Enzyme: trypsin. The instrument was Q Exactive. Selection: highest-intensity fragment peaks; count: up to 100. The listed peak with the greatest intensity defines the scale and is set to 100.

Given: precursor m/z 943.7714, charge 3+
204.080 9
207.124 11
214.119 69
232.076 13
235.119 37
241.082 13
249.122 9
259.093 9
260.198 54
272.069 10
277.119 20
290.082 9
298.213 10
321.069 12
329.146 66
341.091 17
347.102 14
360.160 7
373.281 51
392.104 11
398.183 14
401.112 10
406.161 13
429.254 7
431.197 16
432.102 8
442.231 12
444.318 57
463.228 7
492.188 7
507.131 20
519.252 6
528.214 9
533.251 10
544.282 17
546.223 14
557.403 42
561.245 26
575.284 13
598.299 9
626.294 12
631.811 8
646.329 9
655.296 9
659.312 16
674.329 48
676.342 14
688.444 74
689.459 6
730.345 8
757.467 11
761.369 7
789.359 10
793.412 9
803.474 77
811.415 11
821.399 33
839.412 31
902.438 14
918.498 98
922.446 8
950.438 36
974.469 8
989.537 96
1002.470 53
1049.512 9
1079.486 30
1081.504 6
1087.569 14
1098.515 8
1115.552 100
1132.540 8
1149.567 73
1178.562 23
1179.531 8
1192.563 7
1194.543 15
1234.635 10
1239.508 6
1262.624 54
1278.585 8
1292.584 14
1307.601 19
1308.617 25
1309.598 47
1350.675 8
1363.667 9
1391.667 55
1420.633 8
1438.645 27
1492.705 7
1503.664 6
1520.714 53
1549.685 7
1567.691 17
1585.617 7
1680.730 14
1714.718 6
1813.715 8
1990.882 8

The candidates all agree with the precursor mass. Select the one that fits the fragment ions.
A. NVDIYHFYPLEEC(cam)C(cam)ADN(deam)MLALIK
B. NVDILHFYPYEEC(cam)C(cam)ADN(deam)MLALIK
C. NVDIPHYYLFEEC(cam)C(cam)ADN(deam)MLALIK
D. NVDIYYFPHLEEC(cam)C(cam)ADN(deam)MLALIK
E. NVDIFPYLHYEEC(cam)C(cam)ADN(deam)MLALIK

C
Looking at matched b and y ions, we get 24 for A, 25 for B, 28 for C, 24 for D and 24 for E.

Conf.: 99%
Peak assignments:
- internal C(cam)A-CO, 204.080
- internal PH-CO, 207.124
- b(2), 214.119
- internal C(cam)A, 232.076
- internal PH, 235.119
- internal EE-H2O, 241.082
- internal FE-CO, 249.122
- internal EE, 259.093
- y(2), 260.198
- internal EC(cam)-H2O, 272.069
- internal FE, 277.119
- internal EC(cam), 290.082
- internal LAL, 298.213
- internal C(cam)C(cam), 321.069
- b(3), 329.146
- internal C(cam)AD, 347.102
- internal N(deam)ML, 360.160
- y(3), 373.281
- internal C(cam)C(cam)A, 392.104
- internal PHY, 398.183
- internal FEE, 406.161
- internal MLAL, 429.254
- internal N(deam)MLA, 431.197
- b(4), 442.231
- y(4), 444.318
- internal DIPH, 463.228
- internal C(cam)C(cam)AD, 507.131
- y(5), 557.403
- internal PHYY, 561.245
- y(10)^2, 575.284
- b(10)^2, 631.811
- y(11)^2, 655.296
- b(6)-NH3, 659.312
- internal PHYYL, 674.329
- b(6), 676.342
- y(6), 688.444
- y(7), 803.474
- a(7), 811.415
- b(7)-H2O, 821.399
- b(7), 839.412
- y(8), 918.498
- a(8), 974.469
- y(9), 989.537
- b(8), 1002.470
- b(9), 1115.552
- y(10)-NH3, 1132.540
- y(10), 1149.567
- y(19)^2, 1194.543
- a(10), 1234.635
- b(10), 1262.624
- y(11)-NH3, 1292.584
- y(11), 1309.598
- a(11), 1363.667
- b(11), 1391.667
- y(12)-H2O, 1420.633
- y(12), 1438.645
- a(12), 1492.705
- b(12), 1520.714
- y(13)-H2O, 1549.685
- y(13), 1567.691
- b(13), 1680.730
- y(16), 1990.882